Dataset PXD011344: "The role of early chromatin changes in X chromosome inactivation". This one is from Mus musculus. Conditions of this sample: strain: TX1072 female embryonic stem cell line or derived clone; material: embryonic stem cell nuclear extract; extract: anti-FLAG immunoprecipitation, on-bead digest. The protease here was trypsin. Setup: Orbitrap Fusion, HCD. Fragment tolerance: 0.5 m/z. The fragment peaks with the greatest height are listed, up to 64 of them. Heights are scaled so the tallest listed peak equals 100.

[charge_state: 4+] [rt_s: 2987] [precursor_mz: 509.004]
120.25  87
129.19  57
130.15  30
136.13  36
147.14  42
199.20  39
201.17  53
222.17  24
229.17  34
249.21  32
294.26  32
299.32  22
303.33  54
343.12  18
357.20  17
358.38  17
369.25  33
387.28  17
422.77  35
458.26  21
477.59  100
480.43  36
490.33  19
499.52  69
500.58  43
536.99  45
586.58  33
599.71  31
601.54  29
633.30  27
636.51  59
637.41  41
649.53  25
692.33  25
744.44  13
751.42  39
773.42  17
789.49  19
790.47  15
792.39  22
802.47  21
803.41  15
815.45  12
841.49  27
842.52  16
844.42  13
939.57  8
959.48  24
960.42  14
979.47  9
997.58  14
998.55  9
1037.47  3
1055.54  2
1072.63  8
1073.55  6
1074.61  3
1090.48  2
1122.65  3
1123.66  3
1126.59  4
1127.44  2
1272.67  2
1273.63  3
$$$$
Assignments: 147.14: y1 +K; 294.26: y2 +F; 636.51: y5 +NDI; 773.42: y6 +H; 844.42: y7 +A; 422.77: y7 2+; 959.48: y8 +D; 480.43: y8 2+; 1072.63: y9 +I; 536.99: y9 2+; 358.38: y9 3+; 601.54: y10 2+ +E; 1272.67: y11 +A; 633.30: b5; 129.19: y1-H2O; 1055.54: y9-NH3; 744.44: b6-NH3; 249.21: a2; 387.28: b3-H2O or y6 2+; 586.58: y15 3+ or b10-H2O 2+; 120.25: immonium F; 960.42: y8 M+1; 1073.55: y9 M+1
Match: FEKDIQAEIDAHNDIFK
Chance of being right: 99%
Share of listed intensity explained: 40% | Bonds covered: 10 of 16 | Protein: Utrophin (Utrn, A0A1W2P7C0) | Residues: 15-31 | Organism: Mus musculus | Measured neutral mass: 2031.987 Da | Order not fixed by the main ion series: F1-I5, N13-I15